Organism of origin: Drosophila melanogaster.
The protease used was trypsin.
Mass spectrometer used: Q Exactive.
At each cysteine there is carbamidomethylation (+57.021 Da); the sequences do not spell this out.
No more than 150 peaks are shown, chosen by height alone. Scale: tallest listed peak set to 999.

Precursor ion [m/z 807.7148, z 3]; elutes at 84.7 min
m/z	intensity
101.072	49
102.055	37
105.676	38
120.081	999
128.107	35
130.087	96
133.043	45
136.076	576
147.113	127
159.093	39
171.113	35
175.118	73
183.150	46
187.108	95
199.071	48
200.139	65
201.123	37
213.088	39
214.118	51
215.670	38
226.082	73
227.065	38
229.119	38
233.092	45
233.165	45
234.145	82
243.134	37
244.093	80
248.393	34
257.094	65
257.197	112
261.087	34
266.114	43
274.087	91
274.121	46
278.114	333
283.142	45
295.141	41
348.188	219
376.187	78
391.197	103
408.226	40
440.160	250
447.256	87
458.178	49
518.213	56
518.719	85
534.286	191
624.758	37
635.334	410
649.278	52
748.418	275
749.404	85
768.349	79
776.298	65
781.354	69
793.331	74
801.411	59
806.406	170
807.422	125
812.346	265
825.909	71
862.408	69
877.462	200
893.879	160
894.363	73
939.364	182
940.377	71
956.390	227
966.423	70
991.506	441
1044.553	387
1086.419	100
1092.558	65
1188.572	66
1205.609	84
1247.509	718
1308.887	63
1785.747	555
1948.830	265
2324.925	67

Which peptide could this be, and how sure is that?
YNLCAGNYFIDVNELTSVNSK
Certainty: very strong

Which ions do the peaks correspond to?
[(102.055, "E immonium"), (120.081, "F immonium"), (130.087, "y1-NH3"), (133.043, "C(cam) immonium"), (136.076, "Y immonium"), (147.113, "y1"), (187.108, "int. SV"), (201.123, "int. ID-CO"), (214.118, "int. VN"), (226.082, "int. NE-H2O"), (229.119, "int. ID"), (234.145, "y2"), (243.134, "int. EL"), (244.093, "int. NE"), (261.087, "b2-NH3"), (274.121, "int. LC"), (278.114, "b2"), (348.188, "y3"), (376.187, "int. FID"), (391.197, "b3"), (447.256, "y4"), (534.286, "y5"), (635.334, "y6"), (748.418, "y7"), (776.298, "b7-NH3"), (793.331, "b7"), (877.462, "y8"), (939.364, "b8-NH3"), (956.390, "b8"), (991.506, "y9"), (1188.572, "y11-NH3"), (1205.609, "y11")]

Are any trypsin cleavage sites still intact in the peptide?
None present.

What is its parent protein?
FI06016p (CG15287-RA, B5RIX4), residues 1367 to 1387; the same sequence is also encoded elsewhere (other genes: 1).